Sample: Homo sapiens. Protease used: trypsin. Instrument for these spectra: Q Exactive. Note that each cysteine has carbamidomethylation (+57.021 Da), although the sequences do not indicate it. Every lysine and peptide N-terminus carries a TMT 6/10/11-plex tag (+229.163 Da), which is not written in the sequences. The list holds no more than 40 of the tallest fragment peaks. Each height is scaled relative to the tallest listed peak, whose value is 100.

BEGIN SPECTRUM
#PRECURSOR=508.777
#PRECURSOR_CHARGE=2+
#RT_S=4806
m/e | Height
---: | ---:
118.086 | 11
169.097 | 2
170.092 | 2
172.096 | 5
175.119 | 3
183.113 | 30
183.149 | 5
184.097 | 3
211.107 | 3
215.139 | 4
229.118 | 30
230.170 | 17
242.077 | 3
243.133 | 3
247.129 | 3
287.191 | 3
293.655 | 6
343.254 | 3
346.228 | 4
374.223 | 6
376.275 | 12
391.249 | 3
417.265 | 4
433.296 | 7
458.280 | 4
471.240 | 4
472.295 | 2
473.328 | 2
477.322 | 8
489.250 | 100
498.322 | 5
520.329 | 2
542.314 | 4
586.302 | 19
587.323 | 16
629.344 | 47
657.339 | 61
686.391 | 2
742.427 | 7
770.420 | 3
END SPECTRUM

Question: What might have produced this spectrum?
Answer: GSDPAIEV
Match confidence: 99%

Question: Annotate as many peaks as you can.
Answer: b3 = 489.25; b5 = 657.34; a5 = 629.34; y2-H2O = 229.12; b4 = 586.30; tag ion = 230.17; y1 = 118.09; a6 = 742.43; b2 = 374.22; int(IE-CO) = 215.14; b3-H2O = 471.24; a2 = 346.23; b1 = 287.19; b6 = 770.42; int(IE) = 243.13; y2 = 247.13; int(PA) = 169.10

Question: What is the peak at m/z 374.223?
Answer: m/z: 374.223 | Ion: b2 | Description: the first 2 residues (GS), charge 1+

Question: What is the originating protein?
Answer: Galactosylgalactosylxylosylprotein 3-beta-glucuronosyltransferase 3 (B3GAT3, O94766), residues 328 to 335.